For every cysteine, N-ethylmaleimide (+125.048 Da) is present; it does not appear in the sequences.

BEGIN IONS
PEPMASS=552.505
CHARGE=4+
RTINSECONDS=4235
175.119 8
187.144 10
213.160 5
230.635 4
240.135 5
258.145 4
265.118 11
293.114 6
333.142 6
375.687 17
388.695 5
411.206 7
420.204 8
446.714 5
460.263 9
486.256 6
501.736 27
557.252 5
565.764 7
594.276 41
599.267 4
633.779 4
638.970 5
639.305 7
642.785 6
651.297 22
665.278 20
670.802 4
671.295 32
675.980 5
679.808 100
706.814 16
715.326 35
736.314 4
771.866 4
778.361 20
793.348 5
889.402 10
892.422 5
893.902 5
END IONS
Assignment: YEKEDLAGNGQYTYDRER [firm]
PTMs: none; Molecular formula: C94H139N27O35; Calculated mass: 2205.9927 Da; Explained intensity: 85%; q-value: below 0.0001; Protein match: Isoleucine--tRNA ligase, cytoplasmic (IleRS, Q8MSW0); Position in protein: 680-697; Organism: Drosophila melanogaster; Observed mass: 2205.991 Da; Order not fixed by the main ion series: Y1-E2, E4-D5, T13-D15, R16-E17
Matched peaks:
175.119: y1
460.263: y3
230.635: y3 2+
420.204: y6 2+
501.736: y7 2+
565.764: y8 2+
594.276: y9 2+
651.297: y10 2+
679.808: y11 2+
715.326: y12 2+
771.866: y13 2+
893.902: y15 2+
638.970: y16 3+
293.114: b2
665.278: b5
333.142: b5 2+
778.361: b6
557.252: y8-NH3 2+
642.785: y10-NH3 2+
670.802: y11-H2O 2+
671.295: y11-NH3 2+
706.814: y12-NH3 2+
889.402: b8-NH3
265.118: a2
240.135: int EK-H2O
258.145: int EK
486.256: int KEDL
639.305: y16 3+ isotope

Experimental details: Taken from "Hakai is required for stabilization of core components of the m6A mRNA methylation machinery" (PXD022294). Source organism: Drosophila melanogaster. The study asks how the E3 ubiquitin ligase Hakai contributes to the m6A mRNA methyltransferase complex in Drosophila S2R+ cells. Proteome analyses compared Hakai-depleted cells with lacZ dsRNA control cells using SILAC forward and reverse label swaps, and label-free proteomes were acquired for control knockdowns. The sample: strain: S2R+; material: cells; genotype: control knockdown (lacZ dsRNA). Peptides were generated by digestion with trypsin. Data were collected with HCD fragmentation on Q Exactive Plus.